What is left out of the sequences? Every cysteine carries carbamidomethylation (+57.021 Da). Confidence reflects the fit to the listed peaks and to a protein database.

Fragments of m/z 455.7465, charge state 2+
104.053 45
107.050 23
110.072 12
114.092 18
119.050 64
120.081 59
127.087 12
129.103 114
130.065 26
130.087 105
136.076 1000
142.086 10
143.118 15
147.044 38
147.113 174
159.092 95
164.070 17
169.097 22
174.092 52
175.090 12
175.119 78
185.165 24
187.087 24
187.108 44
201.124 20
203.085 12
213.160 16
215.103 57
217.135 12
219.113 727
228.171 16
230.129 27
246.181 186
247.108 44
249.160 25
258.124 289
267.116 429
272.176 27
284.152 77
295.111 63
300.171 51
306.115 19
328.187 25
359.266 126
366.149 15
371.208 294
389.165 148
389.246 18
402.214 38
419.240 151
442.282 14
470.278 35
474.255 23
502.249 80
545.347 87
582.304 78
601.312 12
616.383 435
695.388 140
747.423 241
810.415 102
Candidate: YMAWLVK
Probability: 0.99
Close rivals: n/a
Theoretical neutral mass: 909.4782 Da | Share of listed intensity explained: 66% | Bonds covered: 6 of 6 | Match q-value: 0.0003
Ions assigned:
104.053  M immonium
129.103  y1-H2O
130.087  y1-NH3
136.076  Y immonium
147.113  y1
159.092  W immonium
175.090  internal MA-CO
185.165  internal LV-CO
203.085  internal MA
213.160  internal LV
228.171  y2-H2O
230.129  internal AW-CO
246.181  y2
258.124  internal AW
267.116  a2
272.176  internal WL-CO
295.111  b2
300.171  internal WL
359.266  y3
366.149  b3
371.208  internal AWL
389.165  internal MAW
470.278  internal AWLV
502.249  internal MAWL
545.347  y4
616.383  y5
747.423  y6

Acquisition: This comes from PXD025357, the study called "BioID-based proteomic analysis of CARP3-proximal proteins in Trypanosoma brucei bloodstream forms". The material is from Trypanosoma brucei. BioID streptavidin enrichment; short SDS-PAGE single band, reduction, alkylation, in-gel trypsin digest; nanoLC C18 108 min gradient on Q Exactive, positive mode, top-12 data-dependent HCD. Recorded for this sample: material: cells; time: bloodstream form. Digested with trypsin. These spectra were measured on Q Exactive. Charge deconvolution was applied to those fragments whose charge was readable.